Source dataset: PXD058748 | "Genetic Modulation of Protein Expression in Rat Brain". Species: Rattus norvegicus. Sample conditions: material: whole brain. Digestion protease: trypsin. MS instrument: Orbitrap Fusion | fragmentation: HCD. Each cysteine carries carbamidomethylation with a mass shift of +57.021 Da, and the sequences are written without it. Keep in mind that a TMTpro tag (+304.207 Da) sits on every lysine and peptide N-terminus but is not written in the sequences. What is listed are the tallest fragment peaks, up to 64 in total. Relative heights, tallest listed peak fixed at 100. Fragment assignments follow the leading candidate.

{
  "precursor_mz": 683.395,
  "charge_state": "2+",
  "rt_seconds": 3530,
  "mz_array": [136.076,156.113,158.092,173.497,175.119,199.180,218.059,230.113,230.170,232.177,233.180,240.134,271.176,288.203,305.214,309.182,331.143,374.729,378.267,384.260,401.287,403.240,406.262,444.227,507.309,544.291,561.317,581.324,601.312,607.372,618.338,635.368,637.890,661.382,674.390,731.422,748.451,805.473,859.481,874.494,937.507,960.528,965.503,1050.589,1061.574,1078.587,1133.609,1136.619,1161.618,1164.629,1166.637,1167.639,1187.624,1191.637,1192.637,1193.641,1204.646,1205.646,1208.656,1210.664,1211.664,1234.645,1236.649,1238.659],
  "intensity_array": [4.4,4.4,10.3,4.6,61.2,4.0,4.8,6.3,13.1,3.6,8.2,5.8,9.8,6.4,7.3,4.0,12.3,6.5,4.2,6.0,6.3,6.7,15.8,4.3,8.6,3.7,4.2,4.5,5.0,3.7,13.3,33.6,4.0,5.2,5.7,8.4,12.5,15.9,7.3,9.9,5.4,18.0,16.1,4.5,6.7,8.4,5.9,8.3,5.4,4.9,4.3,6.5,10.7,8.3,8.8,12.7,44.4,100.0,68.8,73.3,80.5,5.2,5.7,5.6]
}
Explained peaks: 175.12 y1 +R, 288.20 y2 +L, 401.29 y3 +L, 561.32 y4 +C, 618.34 y5 +G, 731.42 y6 +I, 859.48 y7 +Q, 960.53 y8 +T, 406.26 b1 +T, 507.31 b2 +T, 635.37 b3 +Q, 748.45 b4 +I, 805.47 b5 +G, 965.50 b6 +C, 1078.59 b7 +L, 158.09 y1-NH3, 271.18 y2-NH3, 384.26 y3-NH3, 544.29 y4-NH3, 601.31 y5-NH3, 378.27 a1, 607.37 a3, 937.51 a6, 1050.59 a7, 674.39 precursor-H2O^2, 331.14 internal IGC, 444.23 internal IGCL, 305.21 intact tag
Peptide: TTQIGCLLR (99%)
Molecular formula: C52[13C]7H105N15[15N]2O17S
Calculated monoisotopic mass: 1364.7771 Da
Species: Rattus norvegicus
Residues the ladder does not order: none